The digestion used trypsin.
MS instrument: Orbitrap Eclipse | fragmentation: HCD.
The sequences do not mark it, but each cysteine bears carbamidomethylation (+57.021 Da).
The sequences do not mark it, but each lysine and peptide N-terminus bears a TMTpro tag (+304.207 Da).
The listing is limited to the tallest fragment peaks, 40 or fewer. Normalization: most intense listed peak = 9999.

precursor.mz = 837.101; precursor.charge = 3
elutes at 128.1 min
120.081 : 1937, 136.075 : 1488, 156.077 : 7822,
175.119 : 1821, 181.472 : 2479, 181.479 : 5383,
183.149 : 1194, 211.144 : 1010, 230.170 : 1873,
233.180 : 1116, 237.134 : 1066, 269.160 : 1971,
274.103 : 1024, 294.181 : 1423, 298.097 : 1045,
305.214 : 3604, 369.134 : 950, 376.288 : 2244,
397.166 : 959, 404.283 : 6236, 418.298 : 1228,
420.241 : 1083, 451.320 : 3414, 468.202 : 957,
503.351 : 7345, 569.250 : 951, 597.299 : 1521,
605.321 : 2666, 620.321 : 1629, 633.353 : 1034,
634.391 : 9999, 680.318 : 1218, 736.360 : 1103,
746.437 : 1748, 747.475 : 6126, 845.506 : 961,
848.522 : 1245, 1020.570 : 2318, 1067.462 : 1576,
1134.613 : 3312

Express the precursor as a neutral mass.
The calculation (m/z − 1.00728) × 3 returns 2508.281 Da.

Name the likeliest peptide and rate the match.
VVMITGDNPLTACHVAQELH - 99%

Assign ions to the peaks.
y(1) 156.077, y(2) 269.160, y(5) 597.299, b(1) 404.283, b(2) 503.351, b(3) 634.391, b(4) 747.475, b(5) 848.522, b(7) 1020.570, b(8) 1134.613, y(13)-H2O^2+ 736.360, a(1) 376.288, internal-PL-CO 183.149, internal-PL 211.144, internal-HV 237.134, internal-TGD 274.103, internal-CH 298.097, internal-ACH 369.134, internal-CHV 397.166, internal-ACHV 468.202, internal-PLTACH 680.318, intact tag 305.214